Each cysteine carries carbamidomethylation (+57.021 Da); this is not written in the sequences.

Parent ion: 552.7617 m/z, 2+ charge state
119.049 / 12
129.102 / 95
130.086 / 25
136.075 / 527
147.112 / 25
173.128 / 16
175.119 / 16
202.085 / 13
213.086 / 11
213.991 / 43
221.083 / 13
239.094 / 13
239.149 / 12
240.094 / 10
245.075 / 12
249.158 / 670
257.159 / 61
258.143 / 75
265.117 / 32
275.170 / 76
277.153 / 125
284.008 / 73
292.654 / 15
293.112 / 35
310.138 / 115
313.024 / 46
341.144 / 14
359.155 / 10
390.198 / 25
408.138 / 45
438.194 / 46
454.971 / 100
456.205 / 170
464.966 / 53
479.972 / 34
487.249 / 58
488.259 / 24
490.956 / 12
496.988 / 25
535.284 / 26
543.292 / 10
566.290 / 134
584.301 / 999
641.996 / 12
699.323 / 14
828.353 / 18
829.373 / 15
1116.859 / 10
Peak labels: 147.112 = y1, 275.170 = y2, 390.198 = y3, 487.249 = y4, 584.301 = y5, 292.654 = y5^2, 699.323 = y6, 277.153 = b2, 129.102 = y1-18, 130.086 = y1-17, 257.159 = y2-18, 258.143 = y2-17, 566.290 = y5-18, 249.158 = a2, 213.086 = int. DP, 245.075 = int. ED, 265.117 = int. YE-28, 293.112 = int. YE, 310.138 = int. DPP, 341.144 = int. PDQ, 408.138 = int. YED, 438.194 = int. PPDQ, 136.075 = Imm-Y
Candidates, best first:
* LYEDPPDQK (confidence 0.99)
PTMs: none; Molecular formula: C49H73N11O18; Theoretical neutral mass: 1103.5135 Da; Error: -4.2 ppm; Protein match: DNA repair nuclease/redox regulator APEX1 (APEX1, P27695); Location: 44-52; Taxon: Homo sapiens; Precursor neutral mass: 1103.509 Da

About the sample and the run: The sample was prepared from Homo sapiens. Fragmentation by HCD.